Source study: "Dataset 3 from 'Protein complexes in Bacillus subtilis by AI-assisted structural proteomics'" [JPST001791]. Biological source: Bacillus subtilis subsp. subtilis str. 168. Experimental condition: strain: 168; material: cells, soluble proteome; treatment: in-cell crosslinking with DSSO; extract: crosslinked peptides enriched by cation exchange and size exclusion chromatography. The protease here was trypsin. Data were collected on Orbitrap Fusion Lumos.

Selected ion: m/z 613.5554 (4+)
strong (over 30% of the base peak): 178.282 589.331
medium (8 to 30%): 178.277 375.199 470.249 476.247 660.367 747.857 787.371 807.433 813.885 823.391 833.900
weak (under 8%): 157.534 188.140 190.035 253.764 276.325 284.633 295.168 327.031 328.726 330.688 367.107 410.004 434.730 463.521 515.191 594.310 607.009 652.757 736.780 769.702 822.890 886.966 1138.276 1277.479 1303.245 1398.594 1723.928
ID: KGDAVSVQTAQTEEEAFALTEAR, probable
Modified residues: none | Calculated monoisotopic mass: 2450.1925 Da | Share of listed intensity explained: 44% | Backbone bonds with an ion: 8 of 22 | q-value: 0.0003 | Protein: Glycolate oxidase subunit GlcD (glcD, P94535) | Organism: Bacillus subtilis
Labelled peaks: {"589.331": "y5", "476.247": "y4", "660.367": "y6", "747.857": "y13++", "470.249": "b10-H2O++", "823.391": "b16++ isotope", "787.371": "b15++", "375.199": "y3", "807.433": "y7", "813.885": "b16-H2O++", "833.900": "y15++", "330.688": "y6++", "822.890": "b16++", "295.168": "y5++", "434.730": "b9-H2O++"}